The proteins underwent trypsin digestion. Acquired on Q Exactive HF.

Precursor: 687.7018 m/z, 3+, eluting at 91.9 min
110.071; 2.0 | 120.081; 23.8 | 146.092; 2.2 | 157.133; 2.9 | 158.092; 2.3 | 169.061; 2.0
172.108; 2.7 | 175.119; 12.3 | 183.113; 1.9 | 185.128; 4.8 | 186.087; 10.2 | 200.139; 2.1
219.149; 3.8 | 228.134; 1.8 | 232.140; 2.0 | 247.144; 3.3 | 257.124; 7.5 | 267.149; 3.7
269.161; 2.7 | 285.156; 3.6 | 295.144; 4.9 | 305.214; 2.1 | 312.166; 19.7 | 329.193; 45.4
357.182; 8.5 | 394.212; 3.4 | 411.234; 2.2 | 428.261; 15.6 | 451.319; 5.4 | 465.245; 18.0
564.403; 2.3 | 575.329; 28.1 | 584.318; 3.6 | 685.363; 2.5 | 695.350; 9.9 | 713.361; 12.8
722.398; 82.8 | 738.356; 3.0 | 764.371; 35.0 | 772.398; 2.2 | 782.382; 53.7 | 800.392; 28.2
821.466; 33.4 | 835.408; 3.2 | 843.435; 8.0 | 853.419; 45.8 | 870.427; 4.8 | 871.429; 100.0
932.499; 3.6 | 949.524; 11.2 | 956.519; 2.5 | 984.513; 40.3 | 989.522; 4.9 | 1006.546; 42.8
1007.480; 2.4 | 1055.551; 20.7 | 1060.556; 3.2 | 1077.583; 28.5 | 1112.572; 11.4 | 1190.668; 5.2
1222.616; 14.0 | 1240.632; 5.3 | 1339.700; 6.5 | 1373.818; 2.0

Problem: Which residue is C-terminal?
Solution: Arginine [R].

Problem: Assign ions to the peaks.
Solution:
175.119,y1 +R
232.140,y2 +G
329.193,y3 +P
428.261,y4 +V
575.329,y5 +F
722.398,y6 +F
821.466,y7 +V
411.234,y7²⁺
949.524,y8 +Q
1006.546,y9 +G
1077.583,y10 +A
1190.668,y11 +L
465.245,b1 +(tmtpro)-C(cam)
713.361,b3 +FT
800.392,b4 +S
871.429,b5 +A
984.513,b6 +L
1055.551,b7 +A
1112.572,b8 +G
1240.632,b9 +Q
1339.700,b10 +V
158.092,y1-NH3
312.166,y3-NH3
932.499,y8-NH3
989.522,y9-NH3
1060.556,y10-NH3
695.350,b3-H2O
782.382,b4-H2O
853.419,b5-H2O
1222.616,b9-H2O
584.318,a2
685.363,a3
772.398,a4
843.435,a5
956.519,a6
157.133,int AL-CO
185.128,int AL
186.087,int GQ
200.139,int QV-CO
219.149,int VF-CO
228.134,int QV
247.144,int VF
257.124,int AGQ
267.149,int FF-CO
285.156,int GQV
295.144,int FF
394.212,int VFF
120.081,immonium F
305.214,whole tag

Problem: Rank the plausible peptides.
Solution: (tmtpro)-C(cam)FTSALAGQVFFVPGR
ID confidence: high

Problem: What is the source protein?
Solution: Hyaluronan and proteoglycan link protein 2 (Hapln2, Q9ESM2), residues 241 to 256.